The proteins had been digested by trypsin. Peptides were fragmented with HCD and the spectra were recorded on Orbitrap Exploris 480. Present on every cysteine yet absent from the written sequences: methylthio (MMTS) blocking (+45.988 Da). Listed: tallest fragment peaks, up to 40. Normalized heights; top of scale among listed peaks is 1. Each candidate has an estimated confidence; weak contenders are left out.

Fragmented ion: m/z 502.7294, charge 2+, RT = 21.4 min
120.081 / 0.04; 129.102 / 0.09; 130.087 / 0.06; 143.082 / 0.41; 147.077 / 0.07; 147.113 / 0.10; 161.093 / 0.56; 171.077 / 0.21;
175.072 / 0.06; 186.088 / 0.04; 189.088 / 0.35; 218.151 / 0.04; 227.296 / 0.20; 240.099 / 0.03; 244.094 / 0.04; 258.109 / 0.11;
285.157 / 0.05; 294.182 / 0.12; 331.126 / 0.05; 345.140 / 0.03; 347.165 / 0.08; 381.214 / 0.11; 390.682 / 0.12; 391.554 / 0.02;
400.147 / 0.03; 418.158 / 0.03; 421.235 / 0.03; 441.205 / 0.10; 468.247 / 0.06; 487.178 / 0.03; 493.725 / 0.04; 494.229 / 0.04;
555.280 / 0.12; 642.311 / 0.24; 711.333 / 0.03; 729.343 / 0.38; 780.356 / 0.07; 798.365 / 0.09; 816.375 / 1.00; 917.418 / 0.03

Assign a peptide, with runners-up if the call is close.
STSSSSSSFK
ID confidence: 99%
Other possibilities: n/a

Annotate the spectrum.
816.375 = y8 | 161.093 = a2 | 729.343 = y7 | 189.088 = b2 | 642.311 = y6 | 171.077 = b2-H2O | 294.182 = y2 | 555.280 = y5 | 381.214 = y3 | 258.109 = b3-H2O | 147.113 = y1 | 798.365 = y8-H2O | 129.102 = y1-H2O | 147.077 = internal-SS-CO | 175.072 = internal-SS | 130.087 = y1-NH3 | 468.247 = y4 | 494.229 = prec-H2O++ isotope | 120.081 = immonium F | 493.725 = prec-H2O++ | 711.333 = y7-H2O | 345.140 = b4-H2O | 917.418 = y9

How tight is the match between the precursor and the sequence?
The computed m/z is 502.7302; the error is therefore -1.6 ppm.

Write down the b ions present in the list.
b2.

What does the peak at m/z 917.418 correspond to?
Peak m/z 917.418 -> y9: the last 9 residues (TSSSSSSFK), charge 1+.